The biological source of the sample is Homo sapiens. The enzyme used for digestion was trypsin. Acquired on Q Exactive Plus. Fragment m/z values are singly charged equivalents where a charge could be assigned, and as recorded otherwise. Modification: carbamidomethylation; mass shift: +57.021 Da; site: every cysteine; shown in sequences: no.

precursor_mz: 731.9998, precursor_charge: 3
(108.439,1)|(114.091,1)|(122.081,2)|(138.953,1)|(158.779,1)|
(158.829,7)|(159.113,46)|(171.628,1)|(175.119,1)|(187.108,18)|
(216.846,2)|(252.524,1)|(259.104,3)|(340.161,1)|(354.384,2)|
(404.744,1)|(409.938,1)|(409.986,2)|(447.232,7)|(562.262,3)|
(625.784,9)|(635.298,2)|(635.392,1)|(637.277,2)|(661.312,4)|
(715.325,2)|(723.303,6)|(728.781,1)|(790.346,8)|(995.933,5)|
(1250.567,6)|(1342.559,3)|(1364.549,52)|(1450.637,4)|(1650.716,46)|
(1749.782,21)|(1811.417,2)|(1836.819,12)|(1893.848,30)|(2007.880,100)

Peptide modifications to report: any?
No, none.

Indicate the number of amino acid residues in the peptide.
Residues: 20.

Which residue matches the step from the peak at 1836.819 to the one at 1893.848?
The difference is 57.029, which corresponds to glycine (G), residue mass 57.021.

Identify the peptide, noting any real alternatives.
1. SVNGSVAEEAPCKEVQSSCR, 0.99

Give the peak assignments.
- y_1, 175.119
- y_5, 637.277
- y_10, 1250.567
- y_10++, 625.784
- y_12, 1450.637
- y_13++, 790.346
- y_14, 1650.716
- y_15, 1749.782
- y_16, 1836.819
- y_17, 1893.848
- y_18, 2007.880
- b_2, 187.108
- y_18-NH3++, 995.933
- b_4-H2O, 340.161
- a_2, 159.113
- internal NGS, 259.104

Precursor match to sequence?
Computed m/z 732.0003, giving -0.7 ppm error.